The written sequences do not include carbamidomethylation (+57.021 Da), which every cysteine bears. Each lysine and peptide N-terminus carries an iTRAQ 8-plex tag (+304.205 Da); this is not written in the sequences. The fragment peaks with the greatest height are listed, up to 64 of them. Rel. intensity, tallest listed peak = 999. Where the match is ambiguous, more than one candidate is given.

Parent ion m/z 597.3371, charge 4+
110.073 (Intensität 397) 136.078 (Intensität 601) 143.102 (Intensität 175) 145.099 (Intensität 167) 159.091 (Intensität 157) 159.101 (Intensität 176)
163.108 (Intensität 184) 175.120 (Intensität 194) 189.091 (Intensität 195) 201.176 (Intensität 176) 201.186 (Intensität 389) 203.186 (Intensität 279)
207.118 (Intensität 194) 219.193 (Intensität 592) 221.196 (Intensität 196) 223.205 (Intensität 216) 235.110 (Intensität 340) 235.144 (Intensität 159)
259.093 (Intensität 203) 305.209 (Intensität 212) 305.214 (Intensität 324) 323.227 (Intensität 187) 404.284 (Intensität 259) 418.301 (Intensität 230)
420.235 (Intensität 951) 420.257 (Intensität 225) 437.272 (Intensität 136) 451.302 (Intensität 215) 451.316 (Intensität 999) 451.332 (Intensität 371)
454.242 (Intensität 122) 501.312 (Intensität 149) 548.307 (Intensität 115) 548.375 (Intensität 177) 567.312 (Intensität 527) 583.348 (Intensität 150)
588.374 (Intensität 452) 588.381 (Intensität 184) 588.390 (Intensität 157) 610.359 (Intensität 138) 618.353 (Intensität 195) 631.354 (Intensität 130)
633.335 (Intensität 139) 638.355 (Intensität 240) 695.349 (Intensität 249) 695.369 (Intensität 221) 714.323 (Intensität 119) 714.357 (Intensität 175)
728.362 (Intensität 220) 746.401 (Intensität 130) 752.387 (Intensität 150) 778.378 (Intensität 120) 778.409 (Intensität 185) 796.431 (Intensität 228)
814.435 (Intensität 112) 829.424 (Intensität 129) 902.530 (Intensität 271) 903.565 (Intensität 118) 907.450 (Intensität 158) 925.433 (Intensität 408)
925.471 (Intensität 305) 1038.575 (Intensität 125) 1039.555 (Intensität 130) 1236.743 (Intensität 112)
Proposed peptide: DFAGTEILAYVSQVHK
Probability: 99%
Runners-up: nothing close
Molecular formula: C95[13C]14H172N26[15N]2O31 | Explained intensity: 39% | Cleavages seen: 10 of 15 | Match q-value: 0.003 | Order not shown by the fragments: T5-E6, A9-Y10, S12-V14
Ions assigned:
m/z 110.073: imm(H)
m/z 136.078: imm(Y)
m/z 305.214: intact tag
m/z 420.235: b1
m/z 451.316: y1
m/z 501.312: y6++
m/z 567.312: b2
m/z 588.374: y2
m/z 610.359: a3
m/z 618.353: y8++
m/z 638.355: b3
m/z 695.369: b4
m/z 778.409: b5-H2O
m/z 902.530: y5
m/z 907.450: b6-H2O
m/z 925.471: b6

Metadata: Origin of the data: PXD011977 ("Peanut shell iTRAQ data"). Material from Arachis hypogaea was analysed. Digestion enzyme: trypsin. Instrument used: TripleTOF 5600.